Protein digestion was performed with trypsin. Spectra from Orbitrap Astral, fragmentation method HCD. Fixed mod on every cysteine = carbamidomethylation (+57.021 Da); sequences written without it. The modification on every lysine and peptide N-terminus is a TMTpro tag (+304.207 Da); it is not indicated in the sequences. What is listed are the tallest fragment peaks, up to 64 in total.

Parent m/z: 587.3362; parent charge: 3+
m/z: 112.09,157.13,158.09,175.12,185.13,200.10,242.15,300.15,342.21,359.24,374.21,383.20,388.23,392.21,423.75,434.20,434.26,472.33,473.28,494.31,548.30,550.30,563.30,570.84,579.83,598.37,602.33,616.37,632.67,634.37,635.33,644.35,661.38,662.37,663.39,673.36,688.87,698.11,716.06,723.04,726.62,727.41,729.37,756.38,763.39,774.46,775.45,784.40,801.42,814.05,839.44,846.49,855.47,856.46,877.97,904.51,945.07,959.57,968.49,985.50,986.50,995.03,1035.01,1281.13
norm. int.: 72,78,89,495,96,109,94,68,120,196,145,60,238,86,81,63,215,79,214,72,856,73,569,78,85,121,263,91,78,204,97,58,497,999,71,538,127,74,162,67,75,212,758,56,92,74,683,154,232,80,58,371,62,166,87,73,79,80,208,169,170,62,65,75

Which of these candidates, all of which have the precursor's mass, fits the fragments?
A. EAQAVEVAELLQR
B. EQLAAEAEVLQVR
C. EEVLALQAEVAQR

EEVLALQAEVAQR, option C.

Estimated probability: 99%
Peak annotations:
mz,ion
175.12,y1+
374.21,y3+
473.28,y4+
602.33,y5+
673.36,y6+
801.42,y7+
434.26,b1+
563.30,b2+
662.37,b3+
775.45,b4+
846.49,b5+
959.57,b6+
158.09,y1-NH3+
784.40,y7-NH3+
392.21,y7-H2O++
644.35,b3-H2O+
634.37,a3+
157.13,int. LA-CO
185.13,int. LA
200.10,int. QA
242.15,int. LQ
300.15,int. AEV
112.09,R-NH3 immonium